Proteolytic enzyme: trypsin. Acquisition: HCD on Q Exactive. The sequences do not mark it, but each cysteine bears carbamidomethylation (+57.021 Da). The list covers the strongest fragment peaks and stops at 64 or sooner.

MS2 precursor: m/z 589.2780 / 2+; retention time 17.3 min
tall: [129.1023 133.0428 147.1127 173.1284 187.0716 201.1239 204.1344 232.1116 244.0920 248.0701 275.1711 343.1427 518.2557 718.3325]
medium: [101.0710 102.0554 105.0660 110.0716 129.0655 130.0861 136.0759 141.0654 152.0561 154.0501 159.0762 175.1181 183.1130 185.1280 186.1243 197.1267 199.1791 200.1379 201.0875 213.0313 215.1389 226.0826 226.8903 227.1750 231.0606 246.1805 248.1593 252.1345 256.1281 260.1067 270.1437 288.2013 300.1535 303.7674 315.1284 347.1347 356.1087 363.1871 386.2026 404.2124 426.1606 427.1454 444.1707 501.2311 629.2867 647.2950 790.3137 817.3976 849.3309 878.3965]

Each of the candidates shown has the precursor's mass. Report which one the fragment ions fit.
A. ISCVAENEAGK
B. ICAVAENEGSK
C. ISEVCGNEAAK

Answer A: ISCVAENEAGK.

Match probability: 99%
Identified fragments:
* 129.1023 = y1-H2O
* 133.0428 = Imm-C(cam)
* 718.3325 = y7
* 147.1127 = y1
* 173.1284 = a2
* 204.1344 = y2
* 275.1711 = y3
* 201.1239 = b2
* 518.2557 = y5
* 343.1427 = b3-H2O
* 817.3976 = y8
* 130.0861 = y1-NH3
* 647.2950 = y6
* 315.1284 = int. AEN
* 404.2124 = y4
* 444.1707 = int. AENE
* 102.0554 = Imm-E
* 186.1243 = y2-H2O
* 347.1347 = int. SCV
* 386.2026 = y4-H2O
* 501.2311 = y5-NH3
* 629.2867 = y6-H2O
* 300.1535 = int. VAE
* 183.1130 = b2-H2O